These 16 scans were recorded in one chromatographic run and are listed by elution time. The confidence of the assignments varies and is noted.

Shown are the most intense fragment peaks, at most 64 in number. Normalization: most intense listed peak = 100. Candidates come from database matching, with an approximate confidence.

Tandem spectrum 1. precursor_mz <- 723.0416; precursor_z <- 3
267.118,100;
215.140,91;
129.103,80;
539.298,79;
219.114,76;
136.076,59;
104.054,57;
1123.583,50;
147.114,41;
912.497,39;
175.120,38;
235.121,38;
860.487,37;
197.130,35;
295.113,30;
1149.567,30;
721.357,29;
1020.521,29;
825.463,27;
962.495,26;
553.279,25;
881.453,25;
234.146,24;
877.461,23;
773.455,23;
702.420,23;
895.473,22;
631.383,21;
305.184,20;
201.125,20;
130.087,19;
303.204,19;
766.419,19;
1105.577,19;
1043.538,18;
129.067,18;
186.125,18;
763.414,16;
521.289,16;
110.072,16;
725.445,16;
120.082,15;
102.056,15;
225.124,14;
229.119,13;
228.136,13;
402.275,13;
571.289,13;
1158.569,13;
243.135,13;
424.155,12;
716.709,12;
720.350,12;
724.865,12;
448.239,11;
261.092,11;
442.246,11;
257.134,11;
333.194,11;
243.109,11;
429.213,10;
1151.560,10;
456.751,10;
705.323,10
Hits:
#1 EIDGRPINLDMSTGKPHASK isolated at M+1 | 99%
Bonds covered: 12 of 19
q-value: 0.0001
Measured neutral mass: 2166.103 Da (M+1 peak)
Residues whose order the peaks leave open: E1-I2, D3-R5, P6-N8, T13-K15
Matched peaks: a1 at 102.056; imm M at 104.054; imm H at 110.072; y1-H2O at 129.103; y1-NH3 at 130.087; y1 at 147.114; int(GK) at 186.125; int(ID-CO) at 201.125; a2 at 215.140; b2-H2O at 225.124; int(IN) at 228.136; int(ID) at 229.119; y2 at 234.146; int(PH) at 235.121; b2 at 243.135; y3 at 305.184; y4 at 442.246; b8²⁺ at 448.239; y9²⁺ at 456.751; y5-H2O at 521.289; y5 at 539.298; b5-H2O at 553.279; b5 at 571.289; precursor-H2O³⁺ at 716.709; b7-H2O at 763.414; y8 at 825.463; b8-H2O at 877.461; b8 at 895.473; y9 at 912.497; y18²⁺ at 962.495; y10 at 1043.538; b10-H2O at 1105.577; b10 at 1123.583; y11 at 1158.569

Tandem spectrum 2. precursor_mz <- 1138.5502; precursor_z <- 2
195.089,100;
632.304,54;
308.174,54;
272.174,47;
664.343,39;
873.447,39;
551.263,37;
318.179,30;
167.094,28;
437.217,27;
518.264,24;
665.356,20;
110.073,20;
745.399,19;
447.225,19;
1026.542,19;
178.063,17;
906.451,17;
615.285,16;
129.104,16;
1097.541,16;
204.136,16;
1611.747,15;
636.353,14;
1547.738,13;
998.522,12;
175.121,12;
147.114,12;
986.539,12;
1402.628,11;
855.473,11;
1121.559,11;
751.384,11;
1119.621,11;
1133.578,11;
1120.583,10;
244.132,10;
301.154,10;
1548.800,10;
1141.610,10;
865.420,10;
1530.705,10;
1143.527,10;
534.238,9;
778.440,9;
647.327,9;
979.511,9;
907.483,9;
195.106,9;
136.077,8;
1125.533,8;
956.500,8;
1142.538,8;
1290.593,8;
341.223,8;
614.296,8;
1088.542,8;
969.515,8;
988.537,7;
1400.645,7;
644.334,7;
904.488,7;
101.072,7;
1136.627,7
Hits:
#1 GHLENISNNYM[Oxidation]IGAINAENGK isolated at M+1 | 99%
Bonds covered: 17 of 20
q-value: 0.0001
Measured neutral mass: 2275.086 Da (M+1 peak)
Residues whose order the peaks leave open: G1-H2, N9-Y10, G13-A14
Matched peaks: imm H at 110.073; y1-H2O at 129.104; imm Y at 136.077; y1 at 147.114; a2 at 167.094; b2 at 195.089; y2 at 204.136; y3-NH3 at 301.154; b3 at 308.174; y3 at 318.179; b4 at 437.217; y4 at 447.225; y5 at 518.264; b5-NH3 at 534.238; b5 at 551.263; y6-H2O at 614.296; y6-NH3 at 615.285; y6 at 632.304; a6 at 636.353; b6-NH3 at 647.327; b6 at 664.343; y7 at 745.399; b7 at 751.384; b8 at 865.420; y9 at 873.447; y10-NH3 at 969.515; y10 at 986.539; y11 at 1133.578; b10 at 1142.538; b12 at 1402.628; b14 at 1530.705; y15 at 1611.747

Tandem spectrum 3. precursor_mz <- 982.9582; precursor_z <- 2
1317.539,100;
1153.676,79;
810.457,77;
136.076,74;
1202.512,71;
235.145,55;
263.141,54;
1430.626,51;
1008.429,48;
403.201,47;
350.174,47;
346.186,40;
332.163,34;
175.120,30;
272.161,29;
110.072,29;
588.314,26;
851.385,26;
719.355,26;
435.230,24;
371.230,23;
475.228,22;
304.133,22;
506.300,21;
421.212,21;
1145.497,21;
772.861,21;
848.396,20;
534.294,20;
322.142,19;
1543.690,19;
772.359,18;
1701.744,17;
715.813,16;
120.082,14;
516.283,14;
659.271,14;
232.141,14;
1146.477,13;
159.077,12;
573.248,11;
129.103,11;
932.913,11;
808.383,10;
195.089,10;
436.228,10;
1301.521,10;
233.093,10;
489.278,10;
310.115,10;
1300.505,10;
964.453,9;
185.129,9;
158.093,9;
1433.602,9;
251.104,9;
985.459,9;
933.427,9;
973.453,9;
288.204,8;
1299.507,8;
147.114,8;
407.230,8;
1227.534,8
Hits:
#1 VYSALIDGHC[Carbamidomethyl]EMLENGR isolated at M+1 | 99%
Bonds covered: 16 of 16
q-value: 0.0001
Measured neutral mass: 1963.902 Da (M+1 peak)
Residues whose order the peaks leave open: none
Matched peaks: imm H at 110.072; imm Y at 136.076; y1-NH3 at 158.093; int(SA) at 159.077; y1 at 175.120; int(AL) at 185.129; int(GH) at 195.089; y2 at 232.141; int(YS-H2O) at 233.093; a2 at 235.145; int(YS) at 251.104; b2 at 263.141; int(SAL) at 272.161; int(YSA-H2O) at 304.133; int(DGH) at 310.115; int(YSA) at 322.142; b3-H2O at 332.163; y3 at 346.186; b3 at 350.174; b4-H2O at 403.201; b4 at 421.212; y4 at 475.228; a5 at 506.300; b5-H2O at 516.283; b5 at 534.294; y9²⁺ at 573.248; y5 at 588.314; y11²⁺ at 659.271; y12²⁺ at 715.813; y6 at 719.355; y13²⁺ at 772.359; y13²⁺ M+1 at 772.861; y7 at 848.396; y15²⁺ at 851.385; y16²⁺ at 932.913; precursor-H2O²⁺ at 973.453; y8 at 1008.429; y9 at 1145.497; y10 at 1202.512; y11-NH3 at 1300.505; y11 at 1317.539; y12 at 1430.626; y13 at 1543.690

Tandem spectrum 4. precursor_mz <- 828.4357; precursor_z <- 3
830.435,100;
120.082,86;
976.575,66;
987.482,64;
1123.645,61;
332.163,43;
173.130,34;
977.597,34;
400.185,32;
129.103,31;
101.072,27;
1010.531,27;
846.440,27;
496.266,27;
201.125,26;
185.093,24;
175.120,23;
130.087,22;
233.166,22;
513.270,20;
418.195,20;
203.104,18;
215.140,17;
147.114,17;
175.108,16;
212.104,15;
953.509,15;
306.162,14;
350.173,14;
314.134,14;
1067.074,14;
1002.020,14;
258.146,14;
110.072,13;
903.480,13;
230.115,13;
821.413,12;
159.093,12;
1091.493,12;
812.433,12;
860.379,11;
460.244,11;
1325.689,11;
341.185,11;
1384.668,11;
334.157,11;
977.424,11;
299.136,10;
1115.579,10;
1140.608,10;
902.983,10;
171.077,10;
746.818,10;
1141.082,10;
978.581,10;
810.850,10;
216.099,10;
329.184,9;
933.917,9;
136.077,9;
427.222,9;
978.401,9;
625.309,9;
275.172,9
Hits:
#1 TTFINTLFQTSLKPHQEPSHR isolated at M+1 | 99%
Bonds covered: 11 of 20
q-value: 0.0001
Measured neutral mass: 2482.285 Da (M+1 peak)
Residues whose order the peaks leave open: F8-L12, P14-Q16, P18-H20
Matched peaks: imm Q at 101.072; imm H at 110.072; imm F at 120.082; a2 at 175.108; y1 at 175.120; b2-H2O at 185.093; b2 at 203.104; int(EPS) at 314.134; int(INT) at 329.184; b3-H2O at 332.163; b3 at 350.173; y4 at 496.266; y5 at 625.309; y14²⁺ at 846.440; y15²⁺ at 902.983; y15²⁺ M+1 at 903.480; y16²⁺ at 953.509; y8 at 987.482; y17-NH3²⁺ at 1002.020; y17²⁺ at 1010.531; y18²⁺ at 1067.074; y9 at 1115.579; y19²⁺ at 1140.608

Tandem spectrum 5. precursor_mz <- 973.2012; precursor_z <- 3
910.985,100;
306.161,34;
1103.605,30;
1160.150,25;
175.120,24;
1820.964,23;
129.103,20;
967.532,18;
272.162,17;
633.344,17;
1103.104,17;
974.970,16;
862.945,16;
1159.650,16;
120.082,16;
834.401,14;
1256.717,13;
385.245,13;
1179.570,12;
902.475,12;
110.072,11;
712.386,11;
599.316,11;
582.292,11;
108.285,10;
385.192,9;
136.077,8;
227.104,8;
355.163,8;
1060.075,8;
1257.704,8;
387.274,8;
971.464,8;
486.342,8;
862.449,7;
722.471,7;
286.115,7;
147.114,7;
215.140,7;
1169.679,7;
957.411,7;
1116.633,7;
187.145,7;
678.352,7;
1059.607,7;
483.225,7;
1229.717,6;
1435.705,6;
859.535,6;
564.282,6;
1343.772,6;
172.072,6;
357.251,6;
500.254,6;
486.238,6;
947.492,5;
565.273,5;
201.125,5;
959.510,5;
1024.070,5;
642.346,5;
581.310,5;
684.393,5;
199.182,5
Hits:
#1 LTNGNVISALIPGEGHNLQEHHVVLVR isolated at M+1 | 99%
Bonds covered: 15 of 26
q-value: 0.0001
Measured neutral mass: 2916.582 Da (M+1 peak)
Residues whose order the peaks leave open: L1-T2, N3-N5, S8-A9, P12-H16, Q19-E20, H22-V23, L25-V26
Matched peaks: imm H at 110.072; int(NG) at 172.072; y1 at 175.120; a2 at 187.145; int(IS) at 201.125; b2 at 215.140; int(ISA) at 272.162; int(NGN) at 286.115; int(ISAL) at 385.245; y3 at 387.274; b5-NH3 at 483.225; y4 at 486.342; b5 at 500.254; b6-H2O at 581.310; b6-NH3 at 582.292; b6 at 599.316; y6 at 722.471; y7 at 859.535; y16-NH3²⁺ at 902.475; y16²⁺ at 910.985; y17²⁺ at 967.532; y18²⁺ at 1024.070; y20²⁺ at 1103.104; y20²⁺ M+1 at 1103.605; y9 at 1116.633; y21²⁺ at 1159.650; y21²⁺ M+1 at 1160.150; y10 at 1229.717; y11 at 1343.772; y16 at 1820.964

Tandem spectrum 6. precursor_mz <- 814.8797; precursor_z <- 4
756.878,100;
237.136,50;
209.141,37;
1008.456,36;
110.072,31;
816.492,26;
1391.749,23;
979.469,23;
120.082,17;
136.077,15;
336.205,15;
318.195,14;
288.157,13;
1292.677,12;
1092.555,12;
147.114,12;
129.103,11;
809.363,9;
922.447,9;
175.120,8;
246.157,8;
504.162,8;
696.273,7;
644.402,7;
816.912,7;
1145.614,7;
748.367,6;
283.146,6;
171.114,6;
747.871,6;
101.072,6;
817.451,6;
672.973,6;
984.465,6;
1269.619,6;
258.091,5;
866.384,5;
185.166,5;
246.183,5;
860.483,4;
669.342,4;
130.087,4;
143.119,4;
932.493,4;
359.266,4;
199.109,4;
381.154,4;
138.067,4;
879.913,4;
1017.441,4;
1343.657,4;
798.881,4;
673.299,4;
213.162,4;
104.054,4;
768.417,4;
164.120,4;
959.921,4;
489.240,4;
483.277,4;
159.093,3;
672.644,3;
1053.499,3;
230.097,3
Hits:
#1 GEGHWEILGIM[Oxidation]PC[Carbamidomethyl]MDPPRDDTAATVNEAR isolated at M+2 | 99%
Bonds covered: 14 of 28
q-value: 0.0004
Measured neutral mass: 3255.490 Da (M+2 peak)
Residues whose order the peaks leave open: G1-H4, W5-E6, M14-D15, P16-D20, T21-V25, N26-E27
Matched peaks: imm M at 104.054; imm H at 110.072; int(LG-CO) at 143.119; imm W at 159.093; int(LG) at 171.114; y1 at 175.120; int(PC[Carbamidomethyl]-CO) at 230.097; y2 at 246.157; int(PC[Carbamidomethyl]) at 258.091; b4 at 381.154; y4 at 489.240; int(PC[Carbamidomethyl]MD) at 504.162; y18³⁺ at 672.644; y18³⁺ M+1 at 672.973; b6 at 696.273; y14-H2O²⁺ at 747.871; y14-NH3²⁺ at 748.367; y14²⁺ at 756.878; b7 at 809.363; y16²⁺ at 879.913; b8 at 922.447; y9 at 932.493; y17²⁺ at 959.921; b9 at 979.469; y18²⁺ at 1008.456; b10 at 1092.555

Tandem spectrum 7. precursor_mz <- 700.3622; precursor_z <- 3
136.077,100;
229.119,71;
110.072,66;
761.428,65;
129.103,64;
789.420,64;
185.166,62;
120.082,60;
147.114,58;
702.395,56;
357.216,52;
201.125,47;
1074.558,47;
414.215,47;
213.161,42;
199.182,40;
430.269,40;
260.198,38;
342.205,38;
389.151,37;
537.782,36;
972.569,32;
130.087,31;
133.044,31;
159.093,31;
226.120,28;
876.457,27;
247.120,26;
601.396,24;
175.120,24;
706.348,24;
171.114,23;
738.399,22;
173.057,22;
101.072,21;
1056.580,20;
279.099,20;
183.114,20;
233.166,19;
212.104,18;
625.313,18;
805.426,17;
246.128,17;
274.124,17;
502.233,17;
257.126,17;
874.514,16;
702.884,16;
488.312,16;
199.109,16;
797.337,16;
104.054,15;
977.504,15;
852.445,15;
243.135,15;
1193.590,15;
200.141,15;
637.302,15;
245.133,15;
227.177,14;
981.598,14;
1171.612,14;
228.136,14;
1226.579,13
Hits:
#1 IYHPNINSN[Deamidated]GNIC[Carbamidomethyl]LDILK | 80%
#2 IYHPNINSNGN[Deamidated]IC[Carbamidomethyl]LDILK | 10%
Same sequence; the site is what is uncertain.
Measured neutral mass: 2098.065 Da
Matched peaks (first sequence): imm H at 110.072; y1-H2O at 129.103; y1-NH3 at 130.087; imm C(cam) at 133.044; imm Y at 136.077; y1 at 147.114; y2 at 260.198; int(LDI) at 342.205; int(C[Carbamidomethyl]LD) at 389.151; b3 at 414.215; y4 at 488.312; int(IC[Carbamidomethyl]LD) at 502.233; y5 at 601.396; b5 at 625.313; b6 at 738.399; y6 at 761.428; b7 at 852.445; y7 at 874.514

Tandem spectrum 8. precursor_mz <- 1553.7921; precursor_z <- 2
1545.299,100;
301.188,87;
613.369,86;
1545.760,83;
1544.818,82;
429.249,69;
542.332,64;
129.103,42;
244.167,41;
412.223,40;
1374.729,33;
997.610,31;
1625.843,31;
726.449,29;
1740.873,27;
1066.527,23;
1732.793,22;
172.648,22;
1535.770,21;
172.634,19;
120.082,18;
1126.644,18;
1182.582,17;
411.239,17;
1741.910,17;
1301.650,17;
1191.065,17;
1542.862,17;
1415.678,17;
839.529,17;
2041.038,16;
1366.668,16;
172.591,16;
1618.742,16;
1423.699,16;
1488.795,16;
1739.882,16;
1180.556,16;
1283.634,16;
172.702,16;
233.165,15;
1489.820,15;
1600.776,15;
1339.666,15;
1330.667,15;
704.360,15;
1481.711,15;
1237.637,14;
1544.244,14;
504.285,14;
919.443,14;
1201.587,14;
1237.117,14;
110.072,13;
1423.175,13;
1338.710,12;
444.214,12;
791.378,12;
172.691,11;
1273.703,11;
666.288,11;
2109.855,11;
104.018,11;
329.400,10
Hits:
#1 FIKDEASQFNSVN[Deamidated]HNTFEGTLLAIQGPK | 98%
Bonds covered: 21 of 27
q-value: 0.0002
Measured neutral mass: 3105.570 Da
Residues whose order the peaks leave open: F1-I2, K3-D4, S7-Q8, S11-V12, G19-T20, P27-K28
Matched peaks: imm H at 110.072; imm F at 120.082; y1-H2O at 129.103; a2 at 233.165; y2 at 244.167; y3 at 301.188; y4-H2O at 411.239; y4-NH3 at 412.223; y4 at 429.249; b4 at 504.285; y5 at 542.332; y6 at 613.369; b6 at 704.360; y7 at 726.449; y8 at 839.529; b8 at 919.443; y10 at 997.610; b9 at 1066.527; y11 at 1126.644; b10 at 1180.556; b21²⁺ at 1191.065; y23²⁺ at 1237.637; y12 at 1273.703; b24-H2O²⁺ at 1330.667; b24²⁺ at 1339.666; b12 at 1366.668; b26-H2O²⁺ at 1423.175; y26²⁺ at 1423.699; b13 at 1481.711; y14 at 1488.795; b14 at 1618.742; y15 at 1625.843; b15 at 1732.793; y16 at 1740.873; y19 at 2041.038

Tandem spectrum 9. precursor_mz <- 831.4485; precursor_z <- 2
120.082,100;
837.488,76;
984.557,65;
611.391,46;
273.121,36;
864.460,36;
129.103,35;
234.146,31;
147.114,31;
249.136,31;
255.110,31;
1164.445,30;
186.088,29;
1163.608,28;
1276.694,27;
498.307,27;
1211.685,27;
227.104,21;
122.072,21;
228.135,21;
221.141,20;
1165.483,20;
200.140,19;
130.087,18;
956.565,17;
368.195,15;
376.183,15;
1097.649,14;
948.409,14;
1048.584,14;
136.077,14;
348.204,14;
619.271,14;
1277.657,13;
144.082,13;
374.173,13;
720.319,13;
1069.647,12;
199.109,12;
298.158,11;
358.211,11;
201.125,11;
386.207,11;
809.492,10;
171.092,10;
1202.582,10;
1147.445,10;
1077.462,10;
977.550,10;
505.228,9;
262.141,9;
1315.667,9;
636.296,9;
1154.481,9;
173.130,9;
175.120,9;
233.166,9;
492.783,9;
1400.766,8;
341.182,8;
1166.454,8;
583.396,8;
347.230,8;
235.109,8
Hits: no confident match
Measured neutral mass: 1660.882 Da

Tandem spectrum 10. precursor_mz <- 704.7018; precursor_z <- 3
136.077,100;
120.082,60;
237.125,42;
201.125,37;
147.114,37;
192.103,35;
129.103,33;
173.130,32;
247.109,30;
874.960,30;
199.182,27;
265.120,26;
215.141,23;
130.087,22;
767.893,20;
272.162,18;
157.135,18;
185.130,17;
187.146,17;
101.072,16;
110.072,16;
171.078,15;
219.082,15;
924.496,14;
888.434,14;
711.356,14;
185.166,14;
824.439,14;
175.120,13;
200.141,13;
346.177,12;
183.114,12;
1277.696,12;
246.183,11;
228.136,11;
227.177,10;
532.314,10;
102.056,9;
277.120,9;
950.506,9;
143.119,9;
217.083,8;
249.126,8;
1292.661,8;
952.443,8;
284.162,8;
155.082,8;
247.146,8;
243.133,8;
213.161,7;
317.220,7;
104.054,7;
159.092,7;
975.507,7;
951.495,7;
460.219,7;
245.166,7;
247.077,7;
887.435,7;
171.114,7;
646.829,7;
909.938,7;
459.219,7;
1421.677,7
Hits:
#1 YTVTLIEGDGIGPEISQAVK and a sodium ion in place of a proton (+21.982 Da), position not fixed by the fragments | 90%
Measured neutral mass: 2111.084 Da
Matched peaks: imm Q at 101.072; imm E at 102.056; y1-H2O at 129.103; y1-NH3 at 130.087; imm Y at 136.077; y1 at 147.114; int(GIG) at 228.136; a2 at 237.125; y2 at 246.183; b2-H2O at 247.109; b2 at 265.120; y3 at 317.220; b3-H2O at 346.177; y5 at 532.314; y13²⁺ at 646.829; y14²⁺ at 711.356; y15²⁺ at 767.893; y16²⁺ at 824.439; y17²⁺ at 874.960; y18²⁺ at 924.496; y13 at 1292.661

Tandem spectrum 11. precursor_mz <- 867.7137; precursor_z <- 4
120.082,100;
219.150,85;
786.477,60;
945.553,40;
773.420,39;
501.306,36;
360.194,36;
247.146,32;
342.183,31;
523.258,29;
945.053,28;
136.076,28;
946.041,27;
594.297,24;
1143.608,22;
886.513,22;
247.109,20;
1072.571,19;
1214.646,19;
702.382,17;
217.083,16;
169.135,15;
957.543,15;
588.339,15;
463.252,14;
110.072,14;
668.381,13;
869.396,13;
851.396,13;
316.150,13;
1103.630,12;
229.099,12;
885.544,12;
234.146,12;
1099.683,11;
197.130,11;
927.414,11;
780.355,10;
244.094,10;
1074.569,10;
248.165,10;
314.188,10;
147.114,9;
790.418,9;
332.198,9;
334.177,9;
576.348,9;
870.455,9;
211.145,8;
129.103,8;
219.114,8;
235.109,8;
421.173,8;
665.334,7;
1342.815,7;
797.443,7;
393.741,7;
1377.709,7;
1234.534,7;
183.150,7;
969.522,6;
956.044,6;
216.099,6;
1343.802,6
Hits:
#1 FVSEVAGTNPVNENVPVVGGHSGVTIVPLLSQTK with a sodium ion in place of a proton (+21.982 Da) (unlocalised) | 40%
#2 something else | 60%
Measured neutral mass: 3466.826 Da
Matched peaks: imm H at 110.072; imm F at 120.082; y1-H2O at 129.103; y1 at 147.114; a2 at 219.150; b2 at 247.146; y2 at 248.165; int(VSE) at 316.150; b3 at 334.177; y7²⁺ at 393.741; y4 at 463.252; y7 at 786.477; y8 at 885.544; y19²⁺ at 945.053; y19²⁺ M+1 at 945.553; y29³⁺ at 969.522; y32³⁺ at 1074.569; y10 at 1099.683; y13 at 1342.815

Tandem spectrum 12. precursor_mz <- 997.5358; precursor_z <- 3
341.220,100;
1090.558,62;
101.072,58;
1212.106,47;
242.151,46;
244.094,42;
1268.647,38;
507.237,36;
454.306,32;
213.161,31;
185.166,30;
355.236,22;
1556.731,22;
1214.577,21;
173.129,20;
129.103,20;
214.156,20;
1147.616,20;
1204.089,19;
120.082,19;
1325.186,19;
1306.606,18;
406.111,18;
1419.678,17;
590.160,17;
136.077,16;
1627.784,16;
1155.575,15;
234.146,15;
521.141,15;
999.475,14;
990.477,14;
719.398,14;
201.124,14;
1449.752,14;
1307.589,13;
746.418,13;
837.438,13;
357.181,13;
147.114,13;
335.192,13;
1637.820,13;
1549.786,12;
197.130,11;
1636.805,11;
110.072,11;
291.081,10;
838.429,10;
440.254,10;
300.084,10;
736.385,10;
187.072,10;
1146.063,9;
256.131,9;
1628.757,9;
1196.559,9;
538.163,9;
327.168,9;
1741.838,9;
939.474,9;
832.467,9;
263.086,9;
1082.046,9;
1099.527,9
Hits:
#1 VLQLINEPSAALLAHLSNDEDRLSQDK isolated at M+1 | 90%
Bonds covered: 11 of 26
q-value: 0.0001
Measured neutral mass: 2989.586 Da (M+1 peak)
Residues whose order the peaks leave open: V1-L2, N6-E7, P8-L13, S17-D21, R22-D26
Matched peaks: imm Q at 101.072; imm H at 110.072; y1-H2O at 129.103; y1 at 147.114; int(LS-CO) at 173.129; a2 at 185.166; int(LS) at 201.124; b2 at 213.161; int(LQ-CO) at 214.156; int(LQ) at 242.151; int(NE) at 244.094; int(PSA) at 256.131; int(PSAA) at 327.168; b3 at 341.220; int(LQL) at 355.236; int(INE) at 357.181; int(PSAAL) at 440.254; b4 at 454.306; y6 at 746.418; y20-NH3²⁺ at 1082.046; y20²⁺ at 1090.558; y21-H2O²⁺ at 1146.063; y22²⁺ at 1212.106; y23²⁺ at 1268.647; y11 at 1306.606; y24²⁺ at 1325.186; y12 at 1419.678; y13 at 1556.731; y14 at 1627.784

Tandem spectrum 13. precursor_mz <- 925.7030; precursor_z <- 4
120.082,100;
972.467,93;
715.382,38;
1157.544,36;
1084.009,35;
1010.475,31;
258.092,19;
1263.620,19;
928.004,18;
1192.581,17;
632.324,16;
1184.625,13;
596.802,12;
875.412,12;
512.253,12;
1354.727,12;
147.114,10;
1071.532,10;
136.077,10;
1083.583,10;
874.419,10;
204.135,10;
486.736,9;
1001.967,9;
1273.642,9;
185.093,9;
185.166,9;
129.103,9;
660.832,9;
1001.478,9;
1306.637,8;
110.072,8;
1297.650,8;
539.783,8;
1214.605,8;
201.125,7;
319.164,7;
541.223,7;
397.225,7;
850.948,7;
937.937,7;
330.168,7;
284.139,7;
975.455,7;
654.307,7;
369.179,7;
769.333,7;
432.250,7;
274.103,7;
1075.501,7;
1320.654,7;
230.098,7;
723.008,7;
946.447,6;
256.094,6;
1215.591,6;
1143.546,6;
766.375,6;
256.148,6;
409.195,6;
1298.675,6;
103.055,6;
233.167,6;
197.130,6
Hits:
#1 HDRPGLLSMANAGPNTN[Deamidated]GSQFFITTVPC[Carbamidomethyl]PWLDGK | 90%
Bonds covered: 20 of 33
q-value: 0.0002
Measured neutral mass: 3698.783 Da
Residues whose order the peaks leave open: H1-R3, P4-A10, P14-N15, T16-N17, G18-S19, P29-W30
Matched peaks: imm H at 110.072; imm F at 120.082; y1-H2O at 129.103; y1 at 147.114; int(VP) at 197.130; int(LS) at 201.125; y2 at 204.135; int(PC[Carbamidomethyl]-CO) at 230.098; int(TN[Deamidated]G-H2O) at 256.094; int(PW-CO) at 256.148; int(PC[Carbamidomethyl]) at 258.092; int(TN[Deamidated]G) at 274.103; int(PW) at 284.139; y3 at 319.164; b6-NH3²⁺ at 330.168; int(PWL) at 397.225; b3 at 409.195; y4 at 432.250; y8²⁺ at 486.736; int(PWLD) at 512.253; b10²⁺ at 539.783; int(PC[Carbamidomethyl]PW) at 541.223; b11²⁺ at 596.802; b12²⁺ at 632.324; int(PC[Carbamidomethyl]PWL) at 654.307; b13²⁺ at 660.832; y6 at 715.382; b21³⁺ at 723.008; b15²⁺ at 766.375; b17²⁺ at 874.419; y7 at 875.412; b19-NH3²⁺ at 937.937; b19²⁺ at 946.447; y8 at 972.467; b20-H2O²⁺ at 1001.478; b20-NH3²⁺ at 1001.967; b20²⁺ at 1010.475; y9 at 1071.532; b21-NH3²⁺ at 1075.501; b21²⁺ at 1084.009; b22²⁺ at 1157.544; y11 at 1273.642; b13 at 1320.654

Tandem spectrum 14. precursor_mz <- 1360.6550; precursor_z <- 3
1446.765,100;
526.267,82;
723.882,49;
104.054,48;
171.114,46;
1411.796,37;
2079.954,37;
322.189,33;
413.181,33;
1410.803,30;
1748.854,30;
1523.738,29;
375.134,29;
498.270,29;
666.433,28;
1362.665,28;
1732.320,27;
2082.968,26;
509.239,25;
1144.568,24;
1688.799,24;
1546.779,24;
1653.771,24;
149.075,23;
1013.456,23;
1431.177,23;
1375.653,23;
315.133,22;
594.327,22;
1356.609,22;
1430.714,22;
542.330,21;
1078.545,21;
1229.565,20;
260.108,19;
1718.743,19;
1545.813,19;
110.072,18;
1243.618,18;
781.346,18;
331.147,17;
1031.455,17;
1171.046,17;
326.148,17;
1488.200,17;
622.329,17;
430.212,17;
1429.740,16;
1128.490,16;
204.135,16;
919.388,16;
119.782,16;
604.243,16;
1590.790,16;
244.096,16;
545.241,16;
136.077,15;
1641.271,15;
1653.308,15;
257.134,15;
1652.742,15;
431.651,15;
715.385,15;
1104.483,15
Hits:
#1 VAMQDASAQMALLQFMTC[Carbamidomethyl]GMSSTAVPASIHC[Carbamidomethyl]DHLIVGK isolated at M+3 | 80%
#2 VAMQDASAQMALLQ[Deamidated]FMTC[Carbamidomethyl]GMSSTAVPASIHC[Carbamidomethyl]DHLIVGK isolated at M+2 | 10%
The extra dalton could be deamidation or an isotope peak.
Measured neutral mass: 4078.943 Da (M+3 peak)
Matched peaks (first sequence): imm M at 104.054; imm H at 110.072; b2 at 171.114; y2 at 204.135; int(QDA) at 315.133; int(MQD) at 375.134; b4-NH3 at 413.181; b4 at 430.212; b5 at 545.241; y6 at 666.433; y13²⁺ at 723.882; y9 at 1078.545; b11 at 1104.483; y22²⁺ at 1171.046; y13-NH3 at 1429.740; y13 at 1446.765; y14 at 1545.813

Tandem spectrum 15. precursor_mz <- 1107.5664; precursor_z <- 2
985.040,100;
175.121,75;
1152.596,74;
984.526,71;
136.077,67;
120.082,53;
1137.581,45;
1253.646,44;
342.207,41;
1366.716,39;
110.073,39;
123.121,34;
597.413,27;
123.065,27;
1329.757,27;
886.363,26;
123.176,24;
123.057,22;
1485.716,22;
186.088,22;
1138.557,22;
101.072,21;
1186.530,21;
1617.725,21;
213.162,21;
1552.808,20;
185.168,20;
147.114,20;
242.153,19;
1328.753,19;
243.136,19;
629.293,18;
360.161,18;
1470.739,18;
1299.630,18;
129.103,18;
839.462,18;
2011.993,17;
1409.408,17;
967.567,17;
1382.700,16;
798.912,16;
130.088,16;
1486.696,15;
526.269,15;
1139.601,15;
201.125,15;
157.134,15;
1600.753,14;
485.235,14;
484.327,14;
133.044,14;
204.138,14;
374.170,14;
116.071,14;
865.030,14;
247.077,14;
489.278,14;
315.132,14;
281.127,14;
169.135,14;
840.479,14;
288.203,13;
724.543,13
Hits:
#1 MDILFEDVYVPGSEIPVLR plus a sodium ion in place of a proton (+21.982 Da), site not determined | 40%
#2 something else | 60%
Measured neutral mass: 2213.118 Da
Matched peaks: imm F at 120.082; imm Y at 136.077; y1 at 175.121; b2 at 247.077; y2 at 288.203; int(DIL) at 342.207; b3 at 360.161; y4 at 484.327; int(DILF) at 489.278; y5 at 597.413; b7 at 886.363; y9 at 967.567; y17²⁺ at 984.526; y12 at 1328.753; y12 M+1 at 1329.757; b14 at 1617.725

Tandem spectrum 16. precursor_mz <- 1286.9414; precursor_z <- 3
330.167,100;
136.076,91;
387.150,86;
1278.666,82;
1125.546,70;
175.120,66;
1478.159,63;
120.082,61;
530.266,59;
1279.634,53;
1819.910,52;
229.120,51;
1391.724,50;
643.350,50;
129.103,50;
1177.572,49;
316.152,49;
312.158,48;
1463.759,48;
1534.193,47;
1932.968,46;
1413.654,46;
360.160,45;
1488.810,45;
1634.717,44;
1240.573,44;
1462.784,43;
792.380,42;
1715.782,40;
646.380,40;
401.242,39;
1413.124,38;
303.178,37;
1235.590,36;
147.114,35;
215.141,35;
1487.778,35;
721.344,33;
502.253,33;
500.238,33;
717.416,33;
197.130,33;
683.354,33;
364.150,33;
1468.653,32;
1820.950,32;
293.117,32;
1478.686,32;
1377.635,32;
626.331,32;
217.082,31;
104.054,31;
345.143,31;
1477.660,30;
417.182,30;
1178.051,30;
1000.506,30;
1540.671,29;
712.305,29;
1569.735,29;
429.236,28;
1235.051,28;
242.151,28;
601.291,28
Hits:
#1 ITDVYEALEEDIDTAVEAAQAAYHN[Deamidated]GWAQGPPEQR | 90%
Bonds covered: 13 of 34
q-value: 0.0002
Measured neutral mass: 3857.802 Da
Residues whose order the peaks leave open: I1-T2, Y5-E6, E9-Y23, G26-Q29, P31-E33
Matched peaks: imm Y at 136.076; y1 at 175.120; b2-H2O at 197.130; b2 at 215.141; y2 at 303.178; b3-H2O at 312.158; int(TDV) at 316.152; b3 at 330.167; int(YEA) at 364.150; a4 at 401.242; b4 at 429.236; y5 at 626.331; y6 at 683.354; b6 at 721.344; b7 at 792.380; y10 at 1125.546; y11 at 1240.573; y12 at 1377.635; y27-H2O²⁺ at 1468.653; y27²⁺ at 1477.660; y27²⁺ M+1 at 1478.159; y28²⁺ at 1534.193; y29²⁺ at 1569.735; y31²⁺ at 1715.782

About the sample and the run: The sample was obtained from Candida albicans. The sample: material: isolated mitochondria; extract: FASP trypsin digest. Enzyme: trypsin. Instrument and fragmentation method: LTQ Orbitrap Elite, HCD.